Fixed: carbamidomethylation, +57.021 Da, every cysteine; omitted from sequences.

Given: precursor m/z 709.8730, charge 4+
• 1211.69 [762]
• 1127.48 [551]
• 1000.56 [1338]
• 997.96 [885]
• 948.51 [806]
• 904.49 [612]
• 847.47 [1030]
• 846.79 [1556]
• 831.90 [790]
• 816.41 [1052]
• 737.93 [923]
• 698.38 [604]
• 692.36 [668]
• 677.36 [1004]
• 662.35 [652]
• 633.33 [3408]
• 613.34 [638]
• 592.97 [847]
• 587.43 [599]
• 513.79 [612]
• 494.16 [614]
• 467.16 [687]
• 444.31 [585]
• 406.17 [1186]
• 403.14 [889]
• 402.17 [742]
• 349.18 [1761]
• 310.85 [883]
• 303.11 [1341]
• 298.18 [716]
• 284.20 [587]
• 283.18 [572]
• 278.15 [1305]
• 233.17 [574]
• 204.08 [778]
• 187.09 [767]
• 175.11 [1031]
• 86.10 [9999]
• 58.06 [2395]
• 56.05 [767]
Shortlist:
* MMACAVIFETRPALALITTIANVAMK - high
Molecular formula: C125H214N32O34S4
Monoisotopic mass: 2835.4883 Da
Mass error: -8.9 ppm
Matched intensity: 43%
Bond coverage: 7 of 25
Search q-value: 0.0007
Observed mass: 2835.463 Da
Order taken from the database: M1-C4, A5-A15, T19-I20, A21-V23, M25-K26
Assignments: {"y2": 278.15, "y3": 349.18, "y6": 633.33, "y8": 847.47, "y9": 948.51, "b4": 494.16, "b15(2+)": 831.90, "int. AVI": 284.20, "immonium L/I": 86.10}

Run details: The digesting enzyme was trypsin. Precursors were fragmented using CID.